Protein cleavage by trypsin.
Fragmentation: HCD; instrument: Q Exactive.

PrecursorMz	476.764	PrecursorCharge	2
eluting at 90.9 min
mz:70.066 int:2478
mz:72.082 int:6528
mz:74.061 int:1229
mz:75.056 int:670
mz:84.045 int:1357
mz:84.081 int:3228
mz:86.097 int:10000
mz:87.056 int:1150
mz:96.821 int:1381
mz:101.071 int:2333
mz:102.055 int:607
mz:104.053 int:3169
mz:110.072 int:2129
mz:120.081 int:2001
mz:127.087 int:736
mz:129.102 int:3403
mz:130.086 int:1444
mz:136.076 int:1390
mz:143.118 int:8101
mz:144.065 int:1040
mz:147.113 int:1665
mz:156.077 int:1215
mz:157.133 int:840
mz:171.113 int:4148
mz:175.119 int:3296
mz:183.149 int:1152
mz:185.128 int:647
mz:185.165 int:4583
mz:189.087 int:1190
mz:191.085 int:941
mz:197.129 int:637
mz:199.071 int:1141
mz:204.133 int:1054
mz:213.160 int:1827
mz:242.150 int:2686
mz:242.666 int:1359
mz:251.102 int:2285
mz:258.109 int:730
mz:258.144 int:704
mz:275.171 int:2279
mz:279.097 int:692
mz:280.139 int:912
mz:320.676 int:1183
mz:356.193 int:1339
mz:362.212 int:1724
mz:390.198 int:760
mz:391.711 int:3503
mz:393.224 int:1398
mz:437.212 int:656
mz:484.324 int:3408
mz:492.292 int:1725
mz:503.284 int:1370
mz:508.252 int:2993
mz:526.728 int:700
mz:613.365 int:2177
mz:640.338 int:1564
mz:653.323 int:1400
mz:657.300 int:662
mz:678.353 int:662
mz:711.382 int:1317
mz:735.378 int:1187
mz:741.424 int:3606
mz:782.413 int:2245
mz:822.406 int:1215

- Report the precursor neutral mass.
  Take the m/z, subtract 1.00728, multiply what remains by 2, and you get 951.513 Da.

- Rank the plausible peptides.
  QLAHAIGDK
Est. probability: 95%

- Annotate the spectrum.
  imm(L/I) 86.097, y1-H2O 129.102, imm(K-NH3) 84.081, b2 242.150, a1 101.071, imm(H) 110.072, y1 147.113, y6 640.338, y1-NH3 130.086, LAHA internal 393.224, y5 503.284, imm(Q-NH3) 84.045, y7 2+ 356.193, y7 711.382, y6 2+ 320.676, AHA internal 280.139

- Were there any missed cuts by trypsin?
  No, none.

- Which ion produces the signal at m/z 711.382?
  The ion y7 accounts for m/z 711.382: the last 7 residues (AHAIGDK), charge 1+.